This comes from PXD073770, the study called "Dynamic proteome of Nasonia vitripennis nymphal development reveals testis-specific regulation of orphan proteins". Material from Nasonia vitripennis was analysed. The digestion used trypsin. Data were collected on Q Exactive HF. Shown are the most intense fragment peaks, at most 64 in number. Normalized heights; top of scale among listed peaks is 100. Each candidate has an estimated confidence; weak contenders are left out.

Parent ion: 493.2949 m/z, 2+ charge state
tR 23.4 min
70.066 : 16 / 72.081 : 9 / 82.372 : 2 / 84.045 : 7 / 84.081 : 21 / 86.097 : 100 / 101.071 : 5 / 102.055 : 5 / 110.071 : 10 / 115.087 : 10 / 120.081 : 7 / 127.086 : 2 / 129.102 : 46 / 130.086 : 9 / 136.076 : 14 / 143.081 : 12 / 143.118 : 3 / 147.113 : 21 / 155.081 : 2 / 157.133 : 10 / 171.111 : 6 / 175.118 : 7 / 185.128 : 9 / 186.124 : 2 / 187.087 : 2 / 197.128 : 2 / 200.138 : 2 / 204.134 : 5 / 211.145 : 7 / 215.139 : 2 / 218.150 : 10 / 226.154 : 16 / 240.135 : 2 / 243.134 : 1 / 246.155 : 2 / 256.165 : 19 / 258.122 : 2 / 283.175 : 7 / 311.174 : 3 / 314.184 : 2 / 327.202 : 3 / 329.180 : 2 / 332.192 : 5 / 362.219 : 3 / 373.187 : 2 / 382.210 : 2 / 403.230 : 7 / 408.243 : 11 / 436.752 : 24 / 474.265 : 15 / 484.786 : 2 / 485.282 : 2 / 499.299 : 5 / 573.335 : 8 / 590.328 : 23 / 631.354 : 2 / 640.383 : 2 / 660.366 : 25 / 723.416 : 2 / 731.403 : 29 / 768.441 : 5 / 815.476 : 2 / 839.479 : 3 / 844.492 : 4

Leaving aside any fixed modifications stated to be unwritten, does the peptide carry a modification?
No reportable modification.

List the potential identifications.
LGPKPFQAK
ID confidence: firm, 99%
Lower-ranked matches: n/a

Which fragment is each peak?
* 70.07 = imm. P
* 84.05 = imm. Q-NH3
* 84.08 = imm. K-NH3
* 86.10 = imm. L/I
* 101.07 = imm. Q
* 120.08 = imm. F
* 127.09 = int GP-CO
* 129.10 = y1-H2O
* 130.09 = y1-NH3
* 143.12 = a2
* 147.11 = y1
* 155.08 = int GP
* 171.11 = b2
* 200.14 = y2-H2O
* 218.15 = y2
* 226.15 = int PK
* 283.18 = int GPK
* 329.18 = y3-NH3
* 373.19 = int PFQ
* 408.24 = y7++
* 436.75 = y8++
* 484.79 = prec-NH3++
* 590.33 = y5
* 640.38 = b6
* 768.44 = b7
* 815.48 = y7
* 839.48 = b8
Likely also present: AAIASVAAQGK [z=2] - b2 143.08, y2 204.13, b3 256.17, b4 327.20, y3 332.19, y4 403.23, y5 474.27, y6 573.34, y7 660.37, y8 731.40, y9 844.49